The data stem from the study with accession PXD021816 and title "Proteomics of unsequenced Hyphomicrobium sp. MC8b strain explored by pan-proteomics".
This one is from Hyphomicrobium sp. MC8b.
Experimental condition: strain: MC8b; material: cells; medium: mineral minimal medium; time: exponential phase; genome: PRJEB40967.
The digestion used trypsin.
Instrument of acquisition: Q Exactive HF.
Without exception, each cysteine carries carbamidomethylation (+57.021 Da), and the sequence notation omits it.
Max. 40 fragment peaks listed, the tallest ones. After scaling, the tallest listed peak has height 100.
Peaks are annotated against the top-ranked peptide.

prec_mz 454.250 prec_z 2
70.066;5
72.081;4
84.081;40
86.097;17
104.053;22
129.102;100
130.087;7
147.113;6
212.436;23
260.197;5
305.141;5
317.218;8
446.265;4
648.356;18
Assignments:
147.113,y1
260.197,y2
317.218,y3
446.265,y4
648.356,y6
129.102,y1-H2O
130.087,y1-NH3
84.081,immonium K-NH3
86.097,immonium L/I
104.053,immonium M
Peptide matches:
1) MKTTEGLK, confident
Modified residues: none
Chemical formula: C38H70N10O13S
Matched intensity: 86%
Cleavages seen: 5 of 7
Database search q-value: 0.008
Source protein: Uncharacterized conserved protein, circularly permuted ATPgrasp superfamily (SAMN04488557_3098, A0A1I7NRK5)
Neutral mass: 906.485 Da